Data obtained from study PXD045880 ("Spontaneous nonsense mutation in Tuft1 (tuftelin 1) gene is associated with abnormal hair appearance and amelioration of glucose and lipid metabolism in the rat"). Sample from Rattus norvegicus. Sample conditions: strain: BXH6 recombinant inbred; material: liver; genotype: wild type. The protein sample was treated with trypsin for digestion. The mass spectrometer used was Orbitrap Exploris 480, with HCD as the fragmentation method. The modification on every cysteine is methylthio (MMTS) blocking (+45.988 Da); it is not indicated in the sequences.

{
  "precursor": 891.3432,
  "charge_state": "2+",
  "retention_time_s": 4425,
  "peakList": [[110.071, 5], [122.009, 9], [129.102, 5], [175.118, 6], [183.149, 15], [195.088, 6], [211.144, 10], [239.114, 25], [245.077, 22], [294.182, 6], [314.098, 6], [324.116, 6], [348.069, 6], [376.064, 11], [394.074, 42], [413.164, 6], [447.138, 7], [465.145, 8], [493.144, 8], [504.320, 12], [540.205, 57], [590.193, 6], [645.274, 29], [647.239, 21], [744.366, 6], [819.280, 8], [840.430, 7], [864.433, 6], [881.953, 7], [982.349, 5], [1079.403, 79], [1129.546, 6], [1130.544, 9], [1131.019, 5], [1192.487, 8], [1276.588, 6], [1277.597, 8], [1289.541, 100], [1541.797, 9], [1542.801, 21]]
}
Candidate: EDCVPLPYGDHGECR
How sure: confident
Calculated mass: 1780.6677 Da; Matched intensity: 72%; Bond coverage: 10 of 14; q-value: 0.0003; Residues the ladder does not order: E1-D2, G9-D10, H11-E13
Assigned peaks:
m/z 1289.541: y11
m/z 1079.403: y9
m/z 540.205: y9^2
m/z 394.074: b3
m/z 645.274: y11^2
m/z 245.077: b2
m/z 647.239: y5
m/z 183.149: internal PL-CO
m/z 376.064: b3-H2O
m/z 211.144: internal PL
m/z 1192.487: y10
m/z 465.145: a4
m/z 493.144: b4
m/z 819.280: y7
m/z 324.116: y2
m/z 590.193: b5
m/z 175.118: y1
m/z 195.088: internal HG
m/z 110.071: Imm-H
m/z 982.349: y8